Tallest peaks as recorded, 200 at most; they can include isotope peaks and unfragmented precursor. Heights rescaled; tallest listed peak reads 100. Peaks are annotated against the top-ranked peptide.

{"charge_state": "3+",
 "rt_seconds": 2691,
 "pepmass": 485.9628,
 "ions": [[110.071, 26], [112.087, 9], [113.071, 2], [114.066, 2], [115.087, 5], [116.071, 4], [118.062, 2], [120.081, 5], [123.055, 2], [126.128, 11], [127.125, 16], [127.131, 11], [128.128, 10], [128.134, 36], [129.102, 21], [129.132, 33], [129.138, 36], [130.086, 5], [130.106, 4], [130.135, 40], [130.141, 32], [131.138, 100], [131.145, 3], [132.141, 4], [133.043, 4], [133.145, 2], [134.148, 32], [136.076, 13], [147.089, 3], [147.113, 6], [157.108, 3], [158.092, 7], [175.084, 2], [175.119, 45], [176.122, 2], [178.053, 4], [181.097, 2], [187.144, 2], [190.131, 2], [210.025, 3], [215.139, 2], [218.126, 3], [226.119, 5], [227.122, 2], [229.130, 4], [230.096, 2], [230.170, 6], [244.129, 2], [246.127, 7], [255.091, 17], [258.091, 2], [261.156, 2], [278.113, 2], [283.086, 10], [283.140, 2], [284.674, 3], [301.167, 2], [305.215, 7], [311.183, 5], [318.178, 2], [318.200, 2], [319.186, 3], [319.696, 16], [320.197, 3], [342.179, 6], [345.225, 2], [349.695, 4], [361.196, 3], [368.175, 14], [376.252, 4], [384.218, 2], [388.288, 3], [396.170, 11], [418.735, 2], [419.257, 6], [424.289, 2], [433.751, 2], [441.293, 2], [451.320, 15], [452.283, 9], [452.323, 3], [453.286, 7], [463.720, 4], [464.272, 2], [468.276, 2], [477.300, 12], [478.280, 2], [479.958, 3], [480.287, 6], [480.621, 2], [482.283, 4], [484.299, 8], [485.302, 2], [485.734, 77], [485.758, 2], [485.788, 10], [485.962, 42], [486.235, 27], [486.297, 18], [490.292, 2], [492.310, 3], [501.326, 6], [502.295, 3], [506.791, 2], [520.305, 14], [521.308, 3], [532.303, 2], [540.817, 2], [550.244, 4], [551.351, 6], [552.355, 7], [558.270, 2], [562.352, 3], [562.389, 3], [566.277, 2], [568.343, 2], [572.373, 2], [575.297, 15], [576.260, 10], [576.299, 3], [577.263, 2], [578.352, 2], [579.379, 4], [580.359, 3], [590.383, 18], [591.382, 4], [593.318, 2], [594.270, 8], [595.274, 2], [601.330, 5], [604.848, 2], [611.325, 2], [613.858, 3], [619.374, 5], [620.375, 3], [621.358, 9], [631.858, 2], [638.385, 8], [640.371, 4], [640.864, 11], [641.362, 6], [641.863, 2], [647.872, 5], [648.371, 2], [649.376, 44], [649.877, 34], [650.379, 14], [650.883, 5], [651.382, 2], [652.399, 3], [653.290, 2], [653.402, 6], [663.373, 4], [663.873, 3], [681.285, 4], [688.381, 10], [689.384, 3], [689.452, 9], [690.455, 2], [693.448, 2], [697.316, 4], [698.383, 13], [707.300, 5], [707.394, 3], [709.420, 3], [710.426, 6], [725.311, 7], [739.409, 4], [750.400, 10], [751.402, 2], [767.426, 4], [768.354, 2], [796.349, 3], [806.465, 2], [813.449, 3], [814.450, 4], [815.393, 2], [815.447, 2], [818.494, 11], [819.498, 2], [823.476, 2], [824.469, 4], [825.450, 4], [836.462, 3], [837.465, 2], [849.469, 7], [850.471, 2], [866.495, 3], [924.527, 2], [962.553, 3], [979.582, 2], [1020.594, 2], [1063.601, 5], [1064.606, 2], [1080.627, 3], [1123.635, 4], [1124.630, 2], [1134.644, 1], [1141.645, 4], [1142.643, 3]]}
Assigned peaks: 175.119: y1, 501.326: y4, 638.385: y5, 319.696: y5++, 767.426: y6, 384.218: y6++, 866.495: y7, 433.751: y7++, 979.582: y8, 490.292: y8++, 1080.627: y9, 540.817: y9++, 376.252: b1, 477.300: b2, 590.383: b3, 689.452: b4, 818.494: b5, 478.280: b6++, 506.791: b7++, 157.108: y1-H2O, 158.092: y1-NH3, 484.299: y4-NH3, 621.358: y5-NH3, 311.183: y5-NH3++, 750.400: y6-NH3, 849.469: y7-NH3, 962.553: y8-NH3, 1063.601: y9-NH3, 532.303: y9-NH3++, 572.373: b3-H2O, 562.389: a3, 479.958: precursor-H2O+++, 480.287: precursor-NH3+++, 485.962: precursor+++, 464.272: internal HGIR, 110.071: immonium H, 112.087: immonium R-NH3, 305.215: cleaved tag, 126.128: tag reporter, 127.125: tag reporter, 127.131: tag reporter, 128.128: tag reporter, 128.134: tag reporter, 129.132: tag reporter, 129.138: tag reporter, 130.135: tag reporter, 130.141: tag reporter, 131.138: tag reporter, 131.145: tag reporter, 132.141: tag reporter, 133.145: tag reporter, 134.148: tag reporter, 176.122: y1 M+1, 320.197: y5++ M+1, 480.621: precursor-NH3+++ M+1, 485.302: y4-NH3 M+1, 486.297: precursor+++ M+1, 591.382: b3 M+1, 690.455: b4 M+1, 751.402: y6-NH3 M+1, 819.498: b5 M+1, 850.471: y7-NH3 M+1, 1064.606: y9-NH3 M+1
Likeliest peptide: [+304.2071]-ATLVEHGIRR
Estimated confidence: 0.99
Other candidates: -
PTMs: a TMTpro tag on the N-terminus; Backbone bonds with an ion: 8 of 9; Observed mass: 1454.867 Da

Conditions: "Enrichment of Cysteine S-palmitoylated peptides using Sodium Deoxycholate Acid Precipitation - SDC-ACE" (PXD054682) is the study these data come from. Species in the dataset: Acyrthosiphon pisum and Mus musculus. Digestion enzyme: trypsin. The fragments were produced by HCD.